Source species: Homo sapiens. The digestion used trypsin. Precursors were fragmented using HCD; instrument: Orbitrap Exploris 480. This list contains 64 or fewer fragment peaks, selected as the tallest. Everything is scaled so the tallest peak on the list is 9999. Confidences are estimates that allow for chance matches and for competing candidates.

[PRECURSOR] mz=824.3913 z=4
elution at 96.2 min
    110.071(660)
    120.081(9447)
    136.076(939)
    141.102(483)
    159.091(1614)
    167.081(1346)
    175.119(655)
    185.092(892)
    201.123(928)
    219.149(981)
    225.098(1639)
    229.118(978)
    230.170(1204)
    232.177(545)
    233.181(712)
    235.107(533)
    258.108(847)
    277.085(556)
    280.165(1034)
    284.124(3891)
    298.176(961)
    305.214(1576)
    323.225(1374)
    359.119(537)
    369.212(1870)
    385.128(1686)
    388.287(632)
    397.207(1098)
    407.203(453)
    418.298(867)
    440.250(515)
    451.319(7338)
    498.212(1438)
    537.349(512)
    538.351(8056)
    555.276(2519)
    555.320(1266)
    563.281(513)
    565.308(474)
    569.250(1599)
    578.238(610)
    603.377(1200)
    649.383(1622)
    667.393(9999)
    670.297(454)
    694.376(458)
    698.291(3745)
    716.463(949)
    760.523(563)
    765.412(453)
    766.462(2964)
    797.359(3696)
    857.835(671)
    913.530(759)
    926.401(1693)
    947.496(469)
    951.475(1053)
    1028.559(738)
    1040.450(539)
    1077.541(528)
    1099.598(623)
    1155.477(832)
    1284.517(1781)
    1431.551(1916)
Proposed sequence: SHC(cam)IAEVENDEM(ox)PADLPSLAADFVESK(tmtpro)
Certainty: 0.95
Runners-up: -
Chemical formula: C134[13C]7H221N33[15N]2O51S2
Share of listed intensity explained: 81%
Cleavages seen: 19 of 26
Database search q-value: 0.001
Protein match: Albumin (ALB, P02768)
Protein's organism: Homo sapiens
Observed mass: 3293.536 Da
Residues the ladder does not order: S1-H2, P13-D15, L16-A20
Fragment matches: [(110.071, "imm(H)"), (120.081, "imm(F)"), (167.081, "int(PS-H2O)"), (185.092, "int(PS)"), (201.123, "int(SL)"), (225.098, "b2+"), (229.118, "int(EV)"), (258.108, "int(AAD)"), (277.085, "int(EM(ox))"), (280.165, "int(LPS-H2O)"), (284.124, "int(PAD)"), (298.176, "int(LPS)"), (305.214, "intact tag"), (359.119, "int(END)"), (369.212, "int(PSLA)"), (385.128, "b3+"), (397.207, "int(PADL)"), (440.250, "int(PSLAA)"), (451.319, "y1+"), (498.212, "b4+"), (538.351, "y2+"), (555.276, "int(PSLAAD)"), (569.250, "b5+"), (578.238, "b10++"), (649.383, "y3-H2O+"), (667.393, "y3+"), (670.297, "a6+"), (698.291, "b6+"), (766.462, "y4+"), (797.359, "b7+"), (857.835, "b15++"), (913.530, "y5+"), (926.401, "b8+"), (1028.559, "y6+"), (1040.450, "b9+"), (1099.598, "y7+"), (1155.477, "b10+"), (1284.517, "b11+"), (1431.551, "b12+")]